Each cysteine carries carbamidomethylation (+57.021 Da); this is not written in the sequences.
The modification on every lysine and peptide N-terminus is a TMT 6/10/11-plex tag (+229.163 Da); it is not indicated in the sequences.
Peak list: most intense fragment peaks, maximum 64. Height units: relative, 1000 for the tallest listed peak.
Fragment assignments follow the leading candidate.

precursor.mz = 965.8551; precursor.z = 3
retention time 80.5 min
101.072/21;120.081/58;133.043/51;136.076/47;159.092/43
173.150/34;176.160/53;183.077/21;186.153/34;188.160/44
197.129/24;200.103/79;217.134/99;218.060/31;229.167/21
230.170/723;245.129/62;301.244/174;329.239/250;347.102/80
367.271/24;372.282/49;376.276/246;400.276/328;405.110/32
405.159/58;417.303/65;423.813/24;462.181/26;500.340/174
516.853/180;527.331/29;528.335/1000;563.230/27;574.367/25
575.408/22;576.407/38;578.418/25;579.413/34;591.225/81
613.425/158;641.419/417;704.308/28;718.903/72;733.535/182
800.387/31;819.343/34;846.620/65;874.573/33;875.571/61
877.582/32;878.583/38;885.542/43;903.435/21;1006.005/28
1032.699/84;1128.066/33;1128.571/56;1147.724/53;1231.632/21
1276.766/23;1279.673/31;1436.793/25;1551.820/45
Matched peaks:
mz,ion
101.072,imm(Q)
120.081,imm(F)
133.043,imm(C(cam))
159.092,imm(W)
200.103,internal AQ
217.134,internal PF-CO
218.060,internal CG
230.170,cleaved tag
245.129,internal PF
301.244,a1
329.239,b1
347.102,internal CGE
367.271,y2(2+)
372.282,a2
376.276,y1
400.276,b2
405.110,internal DCE
405.159,internal PFC
423.813,y3(2+)
462.181,internal PFCG
500.340,a3
516.853,y4(2+)
528.335,b3
574.367,y5(2+)
591.225,internal PFCGE
613.425,a4
641.419,b4
704.308,internal PFCGEI
718.903,y7(2+)
733.535,y2
846.620,y3
885.542,b6
1006.005,y12(2+)
1032.699,y4
1128.066,y14(2+)
1128.571,y14(2+) isotope
1147.724,y5
1231.632,b9
1276.766,y6
1436.793,y7
1551.820,y8
Candidate sequences:
1) VAQIPFCGEIDCEDWIKK | 99%
Chemical formula: C122[13C]12H210N27[15N]3O36S2 | Intensity explained: 87% | Cleavages seen: 14 of 17 | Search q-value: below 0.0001 | Protein's organism: Mus musculus

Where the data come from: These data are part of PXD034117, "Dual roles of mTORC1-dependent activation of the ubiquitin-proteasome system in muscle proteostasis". Species of origin: Mus musculus. The sample: material: skeletal muscle. Enzyme: trypsin. Acquisition instrument: Q Exactive HF.